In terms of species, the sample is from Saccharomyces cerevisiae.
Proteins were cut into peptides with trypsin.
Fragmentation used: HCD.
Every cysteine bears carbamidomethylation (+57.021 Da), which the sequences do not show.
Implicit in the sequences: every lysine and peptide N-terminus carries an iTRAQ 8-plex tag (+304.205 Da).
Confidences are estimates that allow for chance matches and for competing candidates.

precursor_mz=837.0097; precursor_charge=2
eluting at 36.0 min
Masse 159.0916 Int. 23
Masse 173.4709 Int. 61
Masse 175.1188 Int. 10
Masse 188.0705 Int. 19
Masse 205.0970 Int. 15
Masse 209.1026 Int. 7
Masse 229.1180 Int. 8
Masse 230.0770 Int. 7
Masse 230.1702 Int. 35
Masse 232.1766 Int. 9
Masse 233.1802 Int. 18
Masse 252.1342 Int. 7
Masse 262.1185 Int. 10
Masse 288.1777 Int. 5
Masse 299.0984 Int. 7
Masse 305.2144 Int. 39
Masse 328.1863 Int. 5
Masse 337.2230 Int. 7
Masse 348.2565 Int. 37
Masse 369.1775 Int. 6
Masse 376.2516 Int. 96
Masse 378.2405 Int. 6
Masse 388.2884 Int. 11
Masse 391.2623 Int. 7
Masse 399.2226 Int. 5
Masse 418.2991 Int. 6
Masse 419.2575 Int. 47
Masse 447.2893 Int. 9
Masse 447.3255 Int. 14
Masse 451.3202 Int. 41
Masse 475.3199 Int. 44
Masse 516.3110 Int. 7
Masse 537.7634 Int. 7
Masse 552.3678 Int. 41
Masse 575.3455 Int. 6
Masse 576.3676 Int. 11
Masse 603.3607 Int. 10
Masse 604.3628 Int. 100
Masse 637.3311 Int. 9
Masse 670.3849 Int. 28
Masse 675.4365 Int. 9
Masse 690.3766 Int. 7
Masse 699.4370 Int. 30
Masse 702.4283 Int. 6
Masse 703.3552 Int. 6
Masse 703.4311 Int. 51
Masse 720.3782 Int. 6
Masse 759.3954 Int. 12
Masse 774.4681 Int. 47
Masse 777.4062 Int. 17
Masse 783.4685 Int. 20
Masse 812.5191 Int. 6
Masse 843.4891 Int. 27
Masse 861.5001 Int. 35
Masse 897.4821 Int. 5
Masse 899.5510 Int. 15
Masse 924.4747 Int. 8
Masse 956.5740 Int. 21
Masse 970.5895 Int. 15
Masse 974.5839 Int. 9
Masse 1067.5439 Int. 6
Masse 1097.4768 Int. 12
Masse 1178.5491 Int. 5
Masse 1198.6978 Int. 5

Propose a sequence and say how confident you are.
AVEVASLFTK
Confidence in the match: 0.99
Runners-up: none

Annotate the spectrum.
451.3202 (y1+), 552.3678 (y2+), 699.4370 (y3+), 812.5191 (y4+), 899.5510 (y5+), 970.5895 (y6+), 1198.6978 (y8+), 376.2516 (b1+), 475.3199 (b2+), 604.3628 (b3+), 703.4311 (b4+), 774.4681 (b5+), 861.5001 (b6+), 974.5839 (b7+), 843.4891 (b6-H2O+), 956.5740 (b7-H2O+), 348.2565 (a1+), 447.3255 (a2+), 576.3676 (a3+), 675.4365 (a4+), 229.1180 (int(VE)), 328.1863 (int(VEV)), 399.2226 (int(VEVA)), 305.2144 (whole tag)

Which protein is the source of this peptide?
N-terminal acetyltransferase A complex subunit NAT1 (NAT1, P12945), residues 471 to 480.

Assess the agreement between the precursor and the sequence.
Computed m/z 837.0083, giving +1.7 ppm error.

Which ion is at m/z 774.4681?
For m/z 774.4681, the assignment is b5+: the first 5 residues (AVEVA), charge 1+.

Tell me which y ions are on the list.
y1, y2, y3, y4, y5, y6 and y8.